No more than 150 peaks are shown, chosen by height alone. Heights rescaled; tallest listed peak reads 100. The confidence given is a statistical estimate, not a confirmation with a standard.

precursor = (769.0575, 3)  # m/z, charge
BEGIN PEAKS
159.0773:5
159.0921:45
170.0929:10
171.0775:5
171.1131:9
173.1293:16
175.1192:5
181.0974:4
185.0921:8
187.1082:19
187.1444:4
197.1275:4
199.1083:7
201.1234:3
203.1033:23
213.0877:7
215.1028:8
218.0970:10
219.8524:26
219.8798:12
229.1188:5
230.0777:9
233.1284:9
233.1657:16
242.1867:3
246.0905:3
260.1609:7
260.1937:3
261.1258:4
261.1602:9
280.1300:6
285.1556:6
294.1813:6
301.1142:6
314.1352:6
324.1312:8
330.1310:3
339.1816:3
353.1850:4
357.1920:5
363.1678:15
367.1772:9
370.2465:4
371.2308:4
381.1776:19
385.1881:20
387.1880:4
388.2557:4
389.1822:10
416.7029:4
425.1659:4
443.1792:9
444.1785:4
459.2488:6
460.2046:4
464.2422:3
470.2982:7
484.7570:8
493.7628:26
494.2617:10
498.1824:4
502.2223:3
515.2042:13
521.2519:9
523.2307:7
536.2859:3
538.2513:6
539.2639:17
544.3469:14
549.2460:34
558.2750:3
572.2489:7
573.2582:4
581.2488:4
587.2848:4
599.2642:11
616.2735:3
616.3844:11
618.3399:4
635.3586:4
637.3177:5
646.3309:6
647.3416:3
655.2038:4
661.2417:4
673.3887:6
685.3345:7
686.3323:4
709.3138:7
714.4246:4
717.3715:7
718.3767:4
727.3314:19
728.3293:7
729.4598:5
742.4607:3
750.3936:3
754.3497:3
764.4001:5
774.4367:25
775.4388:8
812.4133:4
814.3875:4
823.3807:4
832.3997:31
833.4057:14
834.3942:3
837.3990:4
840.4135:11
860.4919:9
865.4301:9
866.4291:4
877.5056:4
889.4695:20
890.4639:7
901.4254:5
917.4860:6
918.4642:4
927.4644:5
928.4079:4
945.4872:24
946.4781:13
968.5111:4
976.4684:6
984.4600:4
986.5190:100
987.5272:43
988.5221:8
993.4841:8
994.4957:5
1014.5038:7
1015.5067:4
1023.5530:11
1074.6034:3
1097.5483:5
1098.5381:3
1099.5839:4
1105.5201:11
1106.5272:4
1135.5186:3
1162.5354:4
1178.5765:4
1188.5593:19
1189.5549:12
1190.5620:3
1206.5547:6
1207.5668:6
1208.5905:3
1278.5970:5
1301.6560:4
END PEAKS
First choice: LFTFHADIC[Carbamidomethyl]TLPDTEK[Formyl]QIK [fairly high]
Modified residues: carbamidomethylation on C9 and formylation on K16
Molecular formula: C104H161N25O32S
Error: +2.0 ppm
Matched intensity: 43%
Backbone bonds with an ion: 14 of 18
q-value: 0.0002
From protein: Albumin (ALB, P02769)
Residues: 529-547
Taxon: Bos taurus
Neutral mass: 2304.151 Da
Peak labels: y2 = 260.19, y3 = 388.26, y4 = 544.35, y5 = 673.39, y6 = 774.44, y7 = 889.47, y8 = 986.52, y8++ = 493.76, b2 = 261.16, b5 = 646.33, b6 = 717.37, b7 = 832.40, b7++ = 416.70, b8 = 945.49, b9 = 1105.52, b10 = 1206.55, y2-H2O = 242.19, y3-H2O = 370.25, y3-NH3 = 371.23, y8-H2O = 968.51, y8-H2O++ = 484.76, y17-NH3++ = 1014.50, b7-H2O = 814.39, b8-H2O = 927.46, b8-H2O++ = 464.24, b10-H2O = 1188.56, a2 = 233.17, a5 = 618.34, a8 = 917.49, internal-PDT = 314.14, internal-HAD = 324.13, internal-TEK[Formyl] = 387.19, internal-PDTE = 443.18, internal-PDTEK[Formyl] = 599.26, internal-PDTEK[Formyl]Q = 727.33, internal-PDTE isotope = 444.18, y8++ isotope = 494.26, b6 isotope = 718.38, internal-PDTEK[Formyl]Q isotope = 728.33, y6 isotope = 775.44, b7 isotope = 833.41, y8 isotope = 987.53, y8 2nd isotope = 988.52, b9 isotope = 1106.53, b10-H2O isotope = 1189.55, b10-H2O 2nd isotope = 1190.56, b10 isotope = 1207.57

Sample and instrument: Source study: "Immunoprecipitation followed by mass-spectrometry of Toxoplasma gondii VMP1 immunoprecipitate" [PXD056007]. Sampled organism(s): Toxoplasma gondii RH. Sample details: strain: RH TIR1; material: tachyzoites grown in human foreskin fibroblasts; genotype: parental (RHTIR1); treatment: no auxin (IAA); time: 48 h post-infection; extract: anti-HA immunoprecipitate. Proteolysis: trypsin. Tandem mass spectra were obtained on Q Exactive HF by means of HCD fragmentation.